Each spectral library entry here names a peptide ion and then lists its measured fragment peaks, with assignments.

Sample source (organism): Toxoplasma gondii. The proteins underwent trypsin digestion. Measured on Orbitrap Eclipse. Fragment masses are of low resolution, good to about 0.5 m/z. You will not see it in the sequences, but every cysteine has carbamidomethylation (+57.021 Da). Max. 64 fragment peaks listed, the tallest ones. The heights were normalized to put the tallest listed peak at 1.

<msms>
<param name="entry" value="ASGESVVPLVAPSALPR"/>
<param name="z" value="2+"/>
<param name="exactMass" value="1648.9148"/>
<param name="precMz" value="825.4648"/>
<mass>120.02 129.11 169.13 175.10 242.16 255.12 272.20 274.15 284.06 301.10 339.13 345.12 396.14 414.52 415.58 428.21 468.17 513.33 531.29 588.02 591.51 612.26 613.08 620.62 630.15 634.13 640.28 666.41 673.36 683.52 693.50 703.55 705.20 706.18 711.61 735.05 741.49 775.07 779.01 791.71 793.48 810.51 813.59 816.26 817.01 844.58 855.57 888.56 896.85 901.73 923.40 936.23 967.38 974.72 1020.72 1021.73 1025.77 1112.82 1119.82 1120.83 1132.18 1175.80 1219.17 1305.76</mass>
<abundance>0.07 0.07 0.07 0.15 0.07 0.06 0.08 0.07 0.09 0.07 0.09 0.15 0.07 0.07 0.06 0.06 0.07 0.13 0.08 0.08 0.07 0.10 0.06 0.09 0.07 0.12 0.15 0.06 0.08 0.07 0.07 0.10 0.07 0.06 0.11 0.08 0.06 0.07 0.09 0.10 0.14 0.08 0.12 0.07 0.11 0.07 0.06 0.07 0.06 0.08 0.06 0.07 0.07 0.08 1.00 0.44 0.14 0.16 0.21 0.10 0.09 0.07 0.08 0.06</abundance>
<assignment>"" "" "" "y1" "" "y2-NH3" "y2" "" "" "" "" "b4" "" "" "" "" "" "b6-H2O" "b6" "" "" "b7-H2O" "" "" "" "" "y6" "" "" "" "y7-H2O" "" "" "" "y7" "" "" "" "" "" "y8-NH3" "y8" "" "" "" "" "" "" "" "" "" "" "" "" "y10" "y10 isotope" "" "" "y11" "y11 isotope" "" "" "" "y13"</assignment>
</msms>
Match confidence: confident, 99%

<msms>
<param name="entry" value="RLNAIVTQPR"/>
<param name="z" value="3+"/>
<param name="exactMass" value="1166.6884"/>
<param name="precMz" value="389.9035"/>
<mass>84.01 86.09 101.10 110.11 120.06 129.11 131.17 136.10 157.13 158.14 159.12 171.04 173.09 175.08 183.17 187.15 196.22 199.13 212.20 213.17 214.20 215.12 225.15 242.24 249.25 251.14 255.15 269.71 270.87 272.17 288.30 334.14 362.19 367.28 379.35 381.42 382.29 383.32 384.30 385.30 400.24 401.31 427.33 428.32 455.34 456.33 501.37 502.45 503.32 538.39 539.34 540.41 541.39 554.32 568.41 569.35 570.43 582.30 600.43 601.38 639.54 649.38 666.41 667.46</mass>
<abundance>0.12 1.00 0.05 0.14 0.09 0.11 0.08 0.07 0.06 0.07 0.09 0.05 0.06 0.33 0.07 0.06 0.14 0.08 0.05 0.05 0.05 0.07 0.06 0.06 0.07 0.05 0.22 0.19 0.11 0.21 0.10 0.15 0.09 0.07 0.05 0.13 0.05 0.06 0.26 0.06 0.05 0.13 0.60 0.16 0.67 0.22 0.47 0.12 0.07 0.40 0.08 0.24 0.07 0.16 0.21 0.08 0.19 0.09 0.56 0.14 0.05 0.09 0.08 0.13</abundance>
<assignment>"" "immonium L/I" "" "" "" "a1" "" "" "y1-H2O" "y1-NH3" "" "" "" "y1" "" "" "" "" "" "" "" "" "" "a2" "" "y4(2+)" "y2-NH3" "" "" "y2" "" "" "" "b3-NH3" "" "" "" "" "b3" "b3 isotope" "y3" "" "a4" "" "b4" "b4 isotope" "y4" "y4 isotope" "" "" "" "" "" "" "b5" "b5 isotope" "" "" "y5" "y5 isotope" "" "" "" "b6"</assignment>
</msms>
Match confidence: confident, 99%